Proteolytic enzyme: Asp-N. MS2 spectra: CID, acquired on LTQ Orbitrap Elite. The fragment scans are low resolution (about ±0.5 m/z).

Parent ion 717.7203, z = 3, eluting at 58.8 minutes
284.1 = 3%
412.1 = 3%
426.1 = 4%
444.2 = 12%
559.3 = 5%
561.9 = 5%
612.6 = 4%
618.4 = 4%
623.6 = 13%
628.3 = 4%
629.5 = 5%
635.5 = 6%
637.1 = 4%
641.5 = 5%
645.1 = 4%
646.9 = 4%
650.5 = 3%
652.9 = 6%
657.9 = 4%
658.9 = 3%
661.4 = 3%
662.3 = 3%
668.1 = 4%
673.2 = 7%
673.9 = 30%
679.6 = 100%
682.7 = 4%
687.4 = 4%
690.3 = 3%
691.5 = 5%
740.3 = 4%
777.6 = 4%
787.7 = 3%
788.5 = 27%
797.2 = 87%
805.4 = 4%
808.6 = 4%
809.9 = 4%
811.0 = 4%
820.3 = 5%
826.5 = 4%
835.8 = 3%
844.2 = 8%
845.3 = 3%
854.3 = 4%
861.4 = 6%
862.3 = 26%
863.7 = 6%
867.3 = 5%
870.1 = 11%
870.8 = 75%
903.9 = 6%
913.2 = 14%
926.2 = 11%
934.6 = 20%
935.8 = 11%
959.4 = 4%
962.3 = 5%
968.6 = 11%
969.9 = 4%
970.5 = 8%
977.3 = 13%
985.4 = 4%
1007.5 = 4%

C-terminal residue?
The residue is asparagine (N).

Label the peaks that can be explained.
b3+ at 284.1, b4+ at 412.1, b5+ at 559.3, y9++ at 561.9, y10++ at 618.4, y15+++ at 623.6, b17+++ at 673.9, y17+++ at 679.6, y13++ at 797.2, y14++ at 870.8, y15++ at 934.6, y8-NH3+ at 968.6, y8+ at 985.4

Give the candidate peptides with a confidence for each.
DPAKFPLFIHTQKRNPQN [very strong, 99%]